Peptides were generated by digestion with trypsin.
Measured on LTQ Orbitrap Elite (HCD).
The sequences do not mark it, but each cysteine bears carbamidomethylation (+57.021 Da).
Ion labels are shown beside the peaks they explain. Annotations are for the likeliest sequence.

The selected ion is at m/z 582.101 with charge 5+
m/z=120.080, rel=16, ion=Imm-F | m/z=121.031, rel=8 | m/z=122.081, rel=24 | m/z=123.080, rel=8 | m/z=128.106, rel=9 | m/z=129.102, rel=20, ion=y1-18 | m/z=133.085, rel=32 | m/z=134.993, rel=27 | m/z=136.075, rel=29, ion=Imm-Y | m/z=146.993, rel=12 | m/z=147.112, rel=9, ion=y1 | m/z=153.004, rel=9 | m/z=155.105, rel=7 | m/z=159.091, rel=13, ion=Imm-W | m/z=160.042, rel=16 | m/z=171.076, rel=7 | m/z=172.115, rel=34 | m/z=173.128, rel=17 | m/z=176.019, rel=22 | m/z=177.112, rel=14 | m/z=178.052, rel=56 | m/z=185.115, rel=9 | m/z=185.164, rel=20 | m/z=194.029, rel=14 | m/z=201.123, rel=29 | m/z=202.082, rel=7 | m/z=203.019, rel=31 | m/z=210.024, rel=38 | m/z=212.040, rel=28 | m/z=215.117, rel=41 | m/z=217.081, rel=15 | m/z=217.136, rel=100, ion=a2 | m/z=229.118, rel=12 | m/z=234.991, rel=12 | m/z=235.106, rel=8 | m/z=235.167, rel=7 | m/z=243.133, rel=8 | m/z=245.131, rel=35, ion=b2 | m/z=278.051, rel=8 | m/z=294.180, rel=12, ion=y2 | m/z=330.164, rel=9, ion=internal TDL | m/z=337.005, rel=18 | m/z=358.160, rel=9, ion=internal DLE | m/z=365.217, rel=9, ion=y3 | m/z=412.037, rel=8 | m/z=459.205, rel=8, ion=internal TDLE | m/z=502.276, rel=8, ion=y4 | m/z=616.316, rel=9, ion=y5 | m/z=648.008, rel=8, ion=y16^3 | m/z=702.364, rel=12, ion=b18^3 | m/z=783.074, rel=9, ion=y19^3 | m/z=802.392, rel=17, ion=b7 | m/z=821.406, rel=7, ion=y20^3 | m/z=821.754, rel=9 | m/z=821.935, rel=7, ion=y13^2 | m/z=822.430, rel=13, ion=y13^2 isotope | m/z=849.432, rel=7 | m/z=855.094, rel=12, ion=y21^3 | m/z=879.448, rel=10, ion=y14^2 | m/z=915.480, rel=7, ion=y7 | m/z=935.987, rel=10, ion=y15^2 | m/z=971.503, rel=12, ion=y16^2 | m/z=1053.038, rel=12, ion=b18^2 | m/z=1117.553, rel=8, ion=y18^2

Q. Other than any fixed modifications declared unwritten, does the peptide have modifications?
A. None to report.

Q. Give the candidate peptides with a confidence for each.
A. MLVTDLEYALDKKVEQDLWNHAFK [very strong]

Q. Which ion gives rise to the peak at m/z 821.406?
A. m/z 821.406 represents y20^3, namely the last 20 residues (DLEYALDKKVEQDLWNHAFK), charge 3+.